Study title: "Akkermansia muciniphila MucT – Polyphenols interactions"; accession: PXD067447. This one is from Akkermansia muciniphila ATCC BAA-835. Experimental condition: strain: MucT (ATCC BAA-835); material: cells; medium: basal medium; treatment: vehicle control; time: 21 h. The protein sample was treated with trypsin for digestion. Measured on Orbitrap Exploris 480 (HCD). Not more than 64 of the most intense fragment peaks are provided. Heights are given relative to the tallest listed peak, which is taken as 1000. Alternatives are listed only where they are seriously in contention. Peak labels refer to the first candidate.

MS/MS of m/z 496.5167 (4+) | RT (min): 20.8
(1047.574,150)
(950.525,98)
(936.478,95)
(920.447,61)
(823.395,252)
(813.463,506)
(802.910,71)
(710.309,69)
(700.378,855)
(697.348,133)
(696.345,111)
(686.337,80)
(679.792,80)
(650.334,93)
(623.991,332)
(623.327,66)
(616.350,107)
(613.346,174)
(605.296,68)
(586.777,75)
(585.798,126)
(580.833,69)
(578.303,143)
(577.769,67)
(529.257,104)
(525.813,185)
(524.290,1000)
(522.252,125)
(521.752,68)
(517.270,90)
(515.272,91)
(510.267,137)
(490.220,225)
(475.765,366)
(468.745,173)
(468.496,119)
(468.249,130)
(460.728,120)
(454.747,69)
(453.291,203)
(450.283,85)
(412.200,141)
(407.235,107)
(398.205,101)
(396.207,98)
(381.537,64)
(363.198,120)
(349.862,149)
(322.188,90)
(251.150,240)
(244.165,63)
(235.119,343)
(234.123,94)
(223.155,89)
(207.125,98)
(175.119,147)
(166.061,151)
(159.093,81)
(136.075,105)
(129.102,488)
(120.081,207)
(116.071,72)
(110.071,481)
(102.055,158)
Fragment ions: 175.12 is y1; 322.19 is y2; 450.28 is y3; 613.35 is y4; 700.38 is y5; 813.46 is y6; 407.24 is y6²⁺; 950.53 is y7; 475.77 is y7²⁺; 1047.57 is y8; 524.29 is y8²⁺; 349.86 is y8³⁺; 580.83 is y9²⁺; 616.35 is y10²⁺; 802.91 is y13²⁺; 578.30 is y14³⁺; 623.99 is y15³⁺; 468.25 is y15⁴⁺; 251.15 is b2; 823.40 is b7; 412.20 is b7²⁺; 936.48 is b8; 468.75 is b8²⁺; 517.27 is b9²⁺; 585.80 is b10²⁺; 223.16 is a2; 207.13 is internal-PH-CO; 235.12 is internal-PH; 102.06 is imm. E; 110.07 is imm. H; 120.08 is imm. F; 136.08 is imm. Y; 468.50 is y15⁴⁺ M+1
Suggested sequence: LHKDEEALPHISYKFR
Conf.: secure, 99%
PTMs: none; Calculated monoisotopic mass: 1982.0374 Da; Share of listed intensity explained: 67%; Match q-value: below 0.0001; From protein: Binding-protein-dependent transport systems inner membrane component (Amuc_1854, B2UN57); Location: 228-243; Stretches of unproven order: D4-E6